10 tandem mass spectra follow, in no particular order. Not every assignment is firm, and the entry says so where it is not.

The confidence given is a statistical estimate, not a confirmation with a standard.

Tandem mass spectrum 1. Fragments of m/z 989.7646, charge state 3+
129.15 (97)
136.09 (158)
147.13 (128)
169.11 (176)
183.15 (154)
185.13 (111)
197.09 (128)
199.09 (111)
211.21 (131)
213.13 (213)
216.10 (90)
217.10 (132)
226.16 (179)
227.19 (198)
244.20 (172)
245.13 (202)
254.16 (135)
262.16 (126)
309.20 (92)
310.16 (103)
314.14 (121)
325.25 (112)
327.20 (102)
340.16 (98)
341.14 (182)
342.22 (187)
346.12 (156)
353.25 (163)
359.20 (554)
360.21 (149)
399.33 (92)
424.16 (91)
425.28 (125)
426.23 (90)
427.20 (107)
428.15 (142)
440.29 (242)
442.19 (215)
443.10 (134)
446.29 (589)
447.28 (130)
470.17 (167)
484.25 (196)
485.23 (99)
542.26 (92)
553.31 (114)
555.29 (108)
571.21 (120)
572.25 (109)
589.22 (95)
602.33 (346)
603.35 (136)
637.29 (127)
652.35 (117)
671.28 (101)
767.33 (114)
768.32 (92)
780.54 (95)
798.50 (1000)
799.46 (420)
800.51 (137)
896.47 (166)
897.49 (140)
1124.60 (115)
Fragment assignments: none made
Ranked matches: not identified

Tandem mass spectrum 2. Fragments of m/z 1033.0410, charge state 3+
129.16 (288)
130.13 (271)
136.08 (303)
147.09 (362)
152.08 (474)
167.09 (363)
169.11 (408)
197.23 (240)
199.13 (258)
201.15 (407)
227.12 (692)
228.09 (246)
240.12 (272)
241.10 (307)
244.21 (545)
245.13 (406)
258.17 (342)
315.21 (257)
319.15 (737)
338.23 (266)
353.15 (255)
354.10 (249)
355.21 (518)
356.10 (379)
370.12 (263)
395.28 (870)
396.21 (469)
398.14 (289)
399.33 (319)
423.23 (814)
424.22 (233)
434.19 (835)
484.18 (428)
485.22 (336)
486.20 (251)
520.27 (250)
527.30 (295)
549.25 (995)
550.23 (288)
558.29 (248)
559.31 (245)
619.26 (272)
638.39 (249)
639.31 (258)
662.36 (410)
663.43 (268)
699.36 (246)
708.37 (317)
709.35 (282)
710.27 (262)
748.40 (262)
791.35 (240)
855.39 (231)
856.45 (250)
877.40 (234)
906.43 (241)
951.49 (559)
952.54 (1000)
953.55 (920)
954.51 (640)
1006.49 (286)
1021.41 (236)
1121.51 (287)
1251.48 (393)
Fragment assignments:
m/z 147.09: y1 +K
m/z 319.15: y3 +GD
m/z 434.19: y4 +D
m/z 549.25: y5 +D
m/z 662.36: y6 +I
m/z 791.35: y7 +E
m/z 906.43: y8 +D
m/z 1021.41: y9 +D
m/z 1251.48: y11 +DD
m/z 423.23: b4
m/z 520.27: b5 +P
m/z 619.26: b6 +V
m/z 748.40: b7 +E
m/z 877.40: b8 +E
m/z 1006.49: b9 +E
m/z 1121.51: b10 +D
m/z 129.16: y1-18
m/z 201.15: a2
m/z 258.17: a3
m/z 424.22: b4+i
m/z 550.23: y5+i
Ranked matches: {"DLGHPVEEEDES(+79.97)GDQEDDDDEIDDGDK": "near certain, 99%"}

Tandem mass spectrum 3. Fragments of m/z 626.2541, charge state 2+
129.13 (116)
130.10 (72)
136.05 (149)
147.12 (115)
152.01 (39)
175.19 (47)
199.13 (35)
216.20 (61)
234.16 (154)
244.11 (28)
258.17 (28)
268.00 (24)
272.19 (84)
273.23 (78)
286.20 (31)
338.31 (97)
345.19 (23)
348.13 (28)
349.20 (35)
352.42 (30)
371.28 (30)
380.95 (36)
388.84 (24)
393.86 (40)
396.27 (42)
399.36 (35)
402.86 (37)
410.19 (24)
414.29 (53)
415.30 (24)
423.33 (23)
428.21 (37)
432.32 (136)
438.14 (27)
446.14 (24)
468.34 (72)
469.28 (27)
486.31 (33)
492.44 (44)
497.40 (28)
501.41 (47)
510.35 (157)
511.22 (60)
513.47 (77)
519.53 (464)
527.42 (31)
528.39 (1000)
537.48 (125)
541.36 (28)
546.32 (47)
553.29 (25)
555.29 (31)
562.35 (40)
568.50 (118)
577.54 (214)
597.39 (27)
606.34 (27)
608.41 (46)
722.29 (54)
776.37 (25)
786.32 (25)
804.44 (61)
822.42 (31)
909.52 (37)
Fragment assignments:
m/z 147.12: y1 +K
m/z 234.16: y2 +S
m/z 432.32: y4 +PT
m/z 286.20: b2 +RE
m/z 399.36: b3 +I
m/z 486.31: b4 +S
m/z 216.20: y2-18
m/z 414.29: y4-18
m/z 501.41: y5-98
m/z 468.34: b4-18
m/z 555.29: b5-98
m/z 722.29: b6-98
m/z 258.17: a2
m/z 371.28: a3
m/z 129.13: a1 or y1-18
m/z 577.54: precursor-98^2
Ranked matches: {"REISS(+79.97)S(+79.97)PTSK": "very likely, 85%", "REIS(+79.97)SS(+79.97)PTSK": "long shot, 10%"}
The doubt is over which residue is modified.

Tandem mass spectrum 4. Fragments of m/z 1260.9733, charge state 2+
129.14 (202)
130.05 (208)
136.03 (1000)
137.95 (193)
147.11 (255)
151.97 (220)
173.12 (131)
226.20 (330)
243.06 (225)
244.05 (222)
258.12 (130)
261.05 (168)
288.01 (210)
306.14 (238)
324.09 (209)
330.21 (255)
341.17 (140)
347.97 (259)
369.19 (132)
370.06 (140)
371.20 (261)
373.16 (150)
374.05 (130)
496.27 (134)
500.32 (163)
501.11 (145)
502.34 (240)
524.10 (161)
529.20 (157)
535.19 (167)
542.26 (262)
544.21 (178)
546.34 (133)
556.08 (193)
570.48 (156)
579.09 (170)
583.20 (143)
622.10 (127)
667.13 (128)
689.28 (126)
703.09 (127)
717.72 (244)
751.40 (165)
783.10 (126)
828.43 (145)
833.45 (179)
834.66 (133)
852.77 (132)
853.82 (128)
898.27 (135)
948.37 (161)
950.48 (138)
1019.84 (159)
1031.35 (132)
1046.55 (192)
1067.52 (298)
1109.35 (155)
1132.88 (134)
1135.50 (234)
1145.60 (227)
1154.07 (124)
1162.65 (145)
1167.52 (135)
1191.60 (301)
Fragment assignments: none made
Ranked matches: no peptide assigned

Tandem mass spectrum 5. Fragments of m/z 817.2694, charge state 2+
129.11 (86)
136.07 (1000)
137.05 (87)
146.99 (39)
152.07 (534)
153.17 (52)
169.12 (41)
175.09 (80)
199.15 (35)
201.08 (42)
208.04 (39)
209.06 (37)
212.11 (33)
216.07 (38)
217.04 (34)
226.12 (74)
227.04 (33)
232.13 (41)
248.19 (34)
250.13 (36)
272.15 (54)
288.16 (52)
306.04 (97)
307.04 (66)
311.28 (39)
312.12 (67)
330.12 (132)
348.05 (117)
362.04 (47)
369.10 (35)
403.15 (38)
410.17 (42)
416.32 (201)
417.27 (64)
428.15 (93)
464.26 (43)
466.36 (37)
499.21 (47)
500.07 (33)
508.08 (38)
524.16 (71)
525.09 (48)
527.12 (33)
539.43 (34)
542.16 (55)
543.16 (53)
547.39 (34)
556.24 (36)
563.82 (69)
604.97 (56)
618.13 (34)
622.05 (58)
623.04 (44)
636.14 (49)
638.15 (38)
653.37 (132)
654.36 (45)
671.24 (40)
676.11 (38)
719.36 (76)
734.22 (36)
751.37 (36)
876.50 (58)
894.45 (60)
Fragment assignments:
m/z 175.09: y1 +R
m/z 416.32: y4 +PGS
m/z 751.37: y7 +PGT(+79.97)
m/z 499.21: y5-98
m/z 556.24: y6-98
m/z 653.37: y7-98
m/z 894.45: y10-98
m/z 136.07: Y immonium
m/z 417.27: y4+i
Ranked matches: {"SGYS(+79.97)S(+79.97)PGSPGT(+79.97)PGSR": "long shot, 30%", "SGYSS(+79.97)PGS(+79.97)PGT(+79.97)PGSR": "long shot, 20%", "SGYS(+79.97)SPGS(+79.97)PGT(+79.97)PGSR": "long shot, 15%", "S(+79.97)GYSS(+79.97)PGSPGT(+79.97)PGSR": "long shot, 5%"}
The doubt is over which residue is modified.

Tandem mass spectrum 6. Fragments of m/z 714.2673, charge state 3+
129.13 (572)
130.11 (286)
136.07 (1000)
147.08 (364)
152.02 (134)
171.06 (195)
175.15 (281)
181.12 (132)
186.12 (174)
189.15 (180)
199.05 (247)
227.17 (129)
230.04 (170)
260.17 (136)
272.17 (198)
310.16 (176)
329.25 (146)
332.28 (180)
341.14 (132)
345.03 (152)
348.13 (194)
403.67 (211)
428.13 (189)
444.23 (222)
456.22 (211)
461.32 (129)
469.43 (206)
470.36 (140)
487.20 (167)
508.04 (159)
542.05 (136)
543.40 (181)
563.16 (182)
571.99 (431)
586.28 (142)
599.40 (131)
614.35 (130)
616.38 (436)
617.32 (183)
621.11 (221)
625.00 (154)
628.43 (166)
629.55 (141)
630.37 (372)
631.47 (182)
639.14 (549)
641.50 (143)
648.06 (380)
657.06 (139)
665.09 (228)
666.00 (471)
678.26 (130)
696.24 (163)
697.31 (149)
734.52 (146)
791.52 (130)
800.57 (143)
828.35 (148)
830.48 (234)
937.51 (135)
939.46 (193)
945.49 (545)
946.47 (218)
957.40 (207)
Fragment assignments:
m/z 147.08: y1 +K
m/z 260.17: y2 +L
m/z 542.05: y4 +DS(+79.97)
m/z 641.50: y10^2
m/z 461.32: b4
m/z 800.57: b14^2
m/z 129.13: y1-18
m/z 329.25: y3-98
m/z 444.23: y4-98
m/z 630.37: y6-98
m/z 199.05: b2-18
m/z 189.15: a2
m/z 631.47: y6-98+i
Ranked matches: {"ESEDNDLGKES(+79.97)EGEDS(+79.97)LK": "likely, 75%", "ES(+79.97)EDNDLGKESEGEDS(+79.97)LK": "long shot, 20%"}
The doubt is over which residue is modified.

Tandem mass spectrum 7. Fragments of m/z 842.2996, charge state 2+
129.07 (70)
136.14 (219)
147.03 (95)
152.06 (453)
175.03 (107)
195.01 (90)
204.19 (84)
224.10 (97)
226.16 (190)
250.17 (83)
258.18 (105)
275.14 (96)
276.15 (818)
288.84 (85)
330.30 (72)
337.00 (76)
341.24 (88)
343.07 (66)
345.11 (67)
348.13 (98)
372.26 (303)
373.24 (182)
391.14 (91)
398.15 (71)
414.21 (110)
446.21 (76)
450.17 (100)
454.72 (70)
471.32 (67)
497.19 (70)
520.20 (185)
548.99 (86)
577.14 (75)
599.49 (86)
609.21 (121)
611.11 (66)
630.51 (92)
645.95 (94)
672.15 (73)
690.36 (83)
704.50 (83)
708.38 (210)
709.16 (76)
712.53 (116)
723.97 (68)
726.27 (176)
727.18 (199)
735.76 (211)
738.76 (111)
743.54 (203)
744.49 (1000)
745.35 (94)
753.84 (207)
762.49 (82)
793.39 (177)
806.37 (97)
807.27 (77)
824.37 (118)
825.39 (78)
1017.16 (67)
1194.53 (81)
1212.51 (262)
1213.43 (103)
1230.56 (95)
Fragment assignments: none made
Ranked matches: no peptide assigned

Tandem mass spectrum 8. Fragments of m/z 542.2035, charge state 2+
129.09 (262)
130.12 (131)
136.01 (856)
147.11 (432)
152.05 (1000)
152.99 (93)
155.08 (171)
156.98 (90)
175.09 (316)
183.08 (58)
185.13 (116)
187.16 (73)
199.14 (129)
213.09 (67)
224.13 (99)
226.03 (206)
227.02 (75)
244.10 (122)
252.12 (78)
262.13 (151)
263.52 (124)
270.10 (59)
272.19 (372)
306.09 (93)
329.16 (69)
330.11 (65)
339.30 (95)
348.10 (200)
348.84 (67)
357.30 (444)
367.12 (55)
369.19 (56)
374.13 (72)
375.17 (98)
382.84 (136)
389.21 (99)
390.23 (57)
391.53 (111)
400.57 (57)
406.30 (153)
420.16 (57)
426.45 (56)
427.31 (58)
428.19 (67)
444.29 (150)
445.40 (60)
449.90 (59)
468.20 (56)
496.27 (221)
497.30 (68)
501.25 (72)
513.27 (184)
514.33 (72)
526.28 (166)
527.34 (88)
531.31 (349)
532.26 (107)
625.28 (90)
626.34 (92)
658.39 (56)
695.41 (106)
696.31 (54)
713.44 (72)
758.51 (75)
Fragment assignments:
m/z 262.13: y2 +DK
m/z 375.17: y3 +I
m/z 175.09: b2 +SS
m/z 129.09: y1-18
m/z 531.31: y5-98
m/z 406.30: y7-98^2
m/z 156.98: b2-18
m/z 147.11: y1 or a2
m/z 244.10: b3-98 or y2-18
m/z 357.30: b4-98 or y3-18
m/z 444.29: y4-98 or b5-98
m/z 532.26: y5-98+i
Ranked matches: {"SSS(+79.97)ISS(+79.97)IDK": "likely, 70%", "SSS(+79.97)IS(+79.97)SIDK": "long shot, 20%"}
The doubt is over which residue is modified.

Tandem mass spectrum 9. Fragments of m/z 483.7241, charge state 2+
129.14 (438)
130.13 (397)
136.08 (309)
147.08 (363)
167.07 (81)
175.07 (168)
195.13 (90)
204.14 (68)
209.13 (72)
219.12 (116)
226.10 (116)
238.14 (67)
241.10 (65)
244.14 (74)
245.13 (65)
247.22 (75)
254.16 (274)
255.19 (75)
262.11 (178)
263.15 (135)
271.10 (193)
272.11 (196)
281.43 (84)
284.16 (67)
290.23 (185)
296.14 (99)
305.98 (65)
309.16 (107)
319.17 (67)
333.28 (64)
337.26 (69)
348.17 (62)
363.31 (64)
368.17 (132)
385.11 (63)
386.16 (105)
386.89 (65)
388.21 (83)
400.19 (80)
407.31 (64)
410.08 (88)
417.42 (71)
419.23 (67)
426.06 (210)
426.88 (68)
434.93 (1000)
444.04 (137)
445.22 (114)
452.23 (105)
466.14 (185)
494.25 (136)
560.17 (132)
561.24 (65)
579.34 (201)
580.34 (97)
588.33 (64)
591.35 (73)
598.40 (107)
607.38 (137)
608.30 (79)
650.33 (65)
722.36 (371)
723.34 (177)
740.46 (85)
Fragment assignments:
m/z 147.08: y1 +K
m/z 262.11: y2 +D
m/z 271.10: b2 +NR
m/z 368.17: b3 +P
m/z 129.14: y1-18
m/z 244.14: y2-18
m/z 598.40: y6-98
m/z 254.16: b2-17
m/z 407.31: b4-18
m/z 494.25: b5-98
m/z 607.38: b6-98
m/z 722.36: b7-98
m/z 434.93: precursor-98^2
m/z 723.34: b7-98+i
Ranked matches: {"NRPGS(+79.97)LDK": "near certain, 99%"}

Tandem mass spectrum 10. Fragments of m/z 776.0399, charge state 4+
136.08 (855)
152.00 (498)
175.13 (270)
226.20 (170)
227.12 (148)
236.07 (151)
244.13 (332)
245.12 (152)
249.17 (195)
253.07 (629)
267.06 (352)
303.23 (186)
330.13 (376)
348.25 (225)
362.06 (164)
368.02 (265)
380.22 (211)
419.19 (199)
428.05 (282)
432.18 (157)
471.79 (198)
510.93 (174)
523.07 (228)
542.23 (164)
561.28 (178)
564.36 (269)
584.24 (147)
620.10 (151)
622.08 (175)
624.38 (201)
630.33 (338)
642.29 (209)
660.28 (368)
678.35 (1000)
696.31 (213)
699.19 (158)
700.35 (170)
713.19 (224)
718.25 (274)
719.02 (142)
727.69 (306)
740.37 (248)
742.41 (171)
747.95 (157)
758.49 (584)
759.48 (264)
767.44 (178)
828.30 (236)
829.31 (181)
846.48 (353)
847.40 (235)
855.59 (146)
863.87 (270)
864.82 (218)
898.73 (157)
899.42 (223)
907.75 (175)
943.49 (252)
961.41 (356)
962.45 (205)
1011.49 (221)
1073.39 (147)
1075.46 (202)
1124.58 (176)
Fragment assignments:
m/z 175.13: y1 +R
m/z 303.23: y2 +Q
m/z 152.00: y2^2
m/z 432.18: y3 +E
m/z 561.28: y4 +E
m/z 253.07: b2 +DH
m/z 368.02: b3 +D
m/z 584.24: b5 +SE
m/z 699.19: b6 +D
m/z 828.30: b7 +E
m/z 899.42: b8 +A
m/z 742.41: b13^2
m/z 863.87: b16^2 +AGD
m/z 907.75: b17^2 +S
m/z 630.33: y5-98
m/z 846.48: y7-98
m/z 961.41: y8-98
m/z 1073.39: a10
m/z 847.40: y7-98+i
m/z 962.45: y8-98+i
Ranked matches: {"DHDSEDEADSRPEAGDSTQDSES(+79.97)EEQR": "very likely, 90%"}

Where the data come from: The specimen is from Mus musculus. Measurements were performed with Orbitrap Fusion Lumos as the instrument. Fragments were measured at unit resolution, so match them within 0.5 m/z.